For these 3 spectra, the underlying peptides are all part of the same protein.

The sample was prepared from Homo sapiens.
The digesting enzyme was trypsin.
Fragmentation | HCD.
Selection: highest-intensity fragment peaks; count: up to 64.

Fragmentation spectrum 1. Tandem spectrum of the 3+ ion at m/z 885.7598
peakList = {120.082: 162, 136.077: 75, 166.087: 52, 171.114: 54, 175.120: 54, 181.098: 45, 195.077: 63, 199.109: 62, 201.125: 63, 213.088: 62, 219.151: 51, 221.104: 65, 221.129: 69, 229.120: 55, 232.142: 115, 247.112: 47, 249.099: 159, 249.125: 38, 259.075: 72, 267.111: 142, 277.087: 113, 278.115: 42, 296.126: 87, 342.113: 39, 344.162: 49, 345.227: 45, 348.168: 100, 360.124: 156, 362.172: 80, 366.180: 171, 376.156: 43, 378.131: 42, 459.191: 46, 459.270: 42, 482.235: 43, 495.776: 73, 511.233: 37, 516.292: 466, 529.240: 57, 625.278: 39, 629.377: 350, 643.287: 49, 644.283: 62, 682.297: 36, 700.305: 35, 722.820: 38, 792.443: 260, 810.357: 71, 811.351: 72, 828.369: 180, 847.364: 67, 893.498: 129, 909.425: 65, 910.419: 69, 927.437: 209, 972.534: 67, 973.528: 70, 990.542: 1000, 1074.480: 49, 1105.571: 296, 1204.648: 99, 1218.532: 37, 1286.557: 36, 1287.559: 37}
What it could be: {"EHVYNGQVM[Oxidation]ETFVDPTYIGNIGR": "99%"}
Explained peaks: 120.082 -> imm F, 136.077 -> imm Y, 171.114 -> int IG, 175.120 -> y1, 181.098 -> int PT-18, 199.109 -> int PT, 213.088 -> int DP, 221.129 -> int TF-28, 232.142 -> y2, 247.112 -> int VM[Oxidation], 249.099 -> b2-18, 249.125 -> int TF, 259.075 -> int M[Oxidation]E-18, 267.111 -> b2, 277.087 -> int M[Oxidation]E, 278.115 -> int YN, 345.227 -> y3, 348.168 -> b3-18, 362.172 -> int FVD, 366.180 -> b3, 376.156 -> int VM[Oxidation]E, 459.270 -> y4, 495.776 -> y9^2+, 511.233 -> b4-18, 516.292 -> y5, 529.240 -> b4, 625.278 -> b5-18, 629.377 -> y6, 643.287 -> b5, 682.297 -> b6-18, 700.305 -> b6, 792.443 -> y7, 810.357 -> b7-18, 828.369 -> b7, 893.498 -> y8, 909.425 -> b8-18, 910.419 -> b8-17, 927.437 -> b8, 972.534 -> y9-18, 990.542 -> y9, 1074.480 -> b9, 1105.571 -> y10, 1204.648 -> y11, 1286.557 -> b11-18, 1287.559 -> b11-18 iso1

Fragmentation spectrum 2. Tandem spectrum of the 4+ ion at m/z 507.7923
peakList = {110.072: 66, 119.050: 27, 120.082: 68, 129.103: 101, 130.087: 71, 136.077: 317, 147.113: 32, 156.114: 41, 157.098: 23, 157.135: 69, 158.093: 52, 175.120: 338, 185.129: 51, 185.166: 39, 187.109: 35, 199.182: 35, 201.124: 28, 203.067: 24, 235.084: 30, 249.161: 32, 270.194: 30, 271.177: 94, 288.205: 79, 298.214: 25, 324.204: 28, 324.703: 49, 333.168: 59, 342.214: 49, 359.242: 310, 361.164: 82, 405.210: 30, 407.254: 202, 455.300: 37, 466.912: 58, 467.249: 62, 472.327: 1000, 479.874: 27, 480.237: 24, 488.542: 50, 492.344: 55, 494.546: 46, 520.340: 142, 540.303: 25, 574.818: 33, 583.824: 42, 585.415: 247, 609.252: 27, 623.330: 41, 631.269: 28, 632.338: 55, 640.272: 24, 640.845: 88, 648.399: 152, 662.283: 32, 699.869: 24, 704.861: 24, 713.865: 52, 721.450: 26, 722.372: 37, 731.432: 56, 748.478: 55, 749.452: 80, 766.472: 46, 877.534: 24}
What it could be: {"RIHLQTKSDSNYIIAIR": "99%"}
Explained peaks: 110.072 -> imm H, 136.077 -> imm Y, 157.135 -> int IA-28, 158.093 -> y1-17, 175.120 -> y1, 185.129 -> int IA, 203.067 -> int SD, 270.194 -> b2, 271.177 -> y2-17, 288.205 -> y2, 298.214 -> int IIA, 324.703 -> b5^2+, 342.214 -> y3-17, 359.242 -> y3, 407.254 -> b3, 455.300 -> y4-17, 472.327 -> y4, 492.344 -> a4, 520.340 -> b4, 540.303 -> b9^2+, 574.818 -> b10-18^2+, 583.824 -> b10^2+, 585.415 -> y5, 640.845 -> b11^2+, 648.399 -> b5, 713.865 -> b12-17^2+, 721.450 -> a6, 722.372 -> b12^2+, 731.432 -> b6-18, 748.478 -> y6, 749.452 -> b6

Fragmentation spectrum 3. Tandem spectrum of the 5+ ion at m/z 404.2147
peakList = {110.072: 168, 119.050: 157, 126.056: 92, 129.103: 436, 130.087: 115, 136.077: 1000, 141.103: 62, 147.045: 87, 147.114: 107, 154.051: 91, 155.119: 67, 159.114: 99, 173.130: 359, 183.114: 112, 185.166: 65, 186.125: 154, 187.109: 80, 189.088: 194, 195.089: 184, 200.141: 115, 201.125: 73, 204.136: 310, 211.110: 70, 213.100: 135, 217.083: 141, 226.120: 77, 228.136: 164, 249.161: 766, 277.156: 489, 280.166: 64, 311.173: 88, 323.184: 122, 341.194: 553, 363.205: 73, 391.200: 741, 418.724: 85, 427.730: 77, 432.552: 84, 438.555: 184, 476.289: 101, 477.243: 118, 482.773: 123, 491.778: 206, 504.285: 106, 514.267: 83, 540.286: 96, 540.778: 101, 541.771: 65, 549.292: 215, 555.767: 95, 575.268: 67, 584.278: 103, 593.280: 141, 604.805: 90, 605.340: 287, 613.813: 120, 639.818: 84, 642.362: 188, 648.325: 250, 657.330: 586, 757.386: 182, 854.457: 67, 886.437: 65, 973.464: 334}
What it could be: {"YLNLTVSEDKERLDHGK": "99%"}
Explained peaks: 110.072 -> imm H, 129.103 -> y1-18, 130.087 -> y1-17, 136.077 -> imm Y, 147.114 -> y1, 173.130 -> int TV-28, 183.114 -> int TV-18, 186.125 -> y2-18, 187.109 -> y2-17, 189.088 -> int SE-28, 195.089 -> int HG, 200.141 -> int LN-28, 201.125 -> int TV, 204.136 -> y2, 217.083 -> int SE, 228.136 -> int LN, 249.161 -> a2, 277.156 -> b2, 323.184 -> y3-18, 341.194 -> y3, 363.205 -> y6^2+, 391.200 -> b3, 418.724 -> y7-18^2+, 427.730 -> y7^2+, 438.555 -> y11^3+, 476.289 -> a4, 482.773 -> y8-18^2+, 491.778 -> y8^2+, 504.285 -> b4, 514.267 -> int ERLD, 540.286 -> y9-18^2+, 540.778 -> y9-17^2+, 549.292 -> y9^2+, 604.805 -> y10-18^2+, 613.813 -> y10^2+, 648.325 -> y11-18^2+, 657.330 -> y11^2+, 757.386 -> y13^2+, 854.457 -> y7

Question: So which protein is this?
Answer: Histone-lysine N-methyltransferase SETMAR (SETMAR, Q53H47).

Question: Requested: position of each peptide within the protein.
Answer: RIHLQTKSDSNYIIAIR (181-197), EHVYNGQVMETFVDPTYIGNIGR (198-220), YLNLTVSEDKERLDHGK (266-282).

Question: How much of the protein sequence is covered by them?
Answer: 57/684 residues (8%).